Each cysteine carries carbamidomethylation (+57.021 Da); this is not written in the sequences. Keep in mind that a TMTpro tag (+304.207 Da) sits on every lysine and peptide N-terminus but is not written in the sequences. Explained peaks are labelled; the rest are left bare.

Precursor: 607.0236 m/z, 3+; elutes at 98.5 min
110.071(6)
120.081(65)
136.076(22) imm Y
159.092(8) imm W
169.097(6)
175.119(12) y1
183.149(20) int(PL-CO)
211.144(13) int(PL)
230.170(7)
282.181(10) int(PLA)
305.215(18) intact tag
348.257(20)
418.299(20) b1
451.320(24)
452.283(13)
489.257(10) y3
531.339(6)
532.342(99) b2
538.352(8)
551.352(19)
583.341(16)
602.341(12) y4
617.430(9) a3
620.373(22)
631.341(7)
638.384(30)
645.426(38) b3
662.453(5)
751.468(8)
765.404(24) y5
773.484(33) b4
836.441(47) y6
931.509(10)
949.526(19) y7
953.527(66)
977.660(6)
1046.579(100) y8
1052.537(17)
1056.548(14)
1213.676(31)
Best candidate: LNLQPLAYLWQR
ID confidence: confident
Other contenders: n/a
Molecular formula: C80[13C]7H136N20[15N]2O20
Monoisotopic mass: 1818.0477 Da
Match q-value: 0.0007
Protein match: Diphthine--ammonia ligase (Dph6, Q5M9F5)
Species: Rattus norvegicus
Precursor neutral mass: 1818.049 Da
Order not shown by the fragments: W10-Q11

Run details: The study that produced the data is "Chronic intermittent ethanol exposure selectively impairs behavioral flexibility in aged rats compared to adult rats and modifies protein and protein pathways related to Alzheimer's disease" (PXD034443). The sample was sourced from Rattus norvegicus. Experimental condition: material: hippocampus; time: aged (70 weeks old at start); tmt mix: ethanol gavage and water gavage rats; fraction: 4. For digestion, trypsin was used. Instrument for these spectra: Q Exactive HF.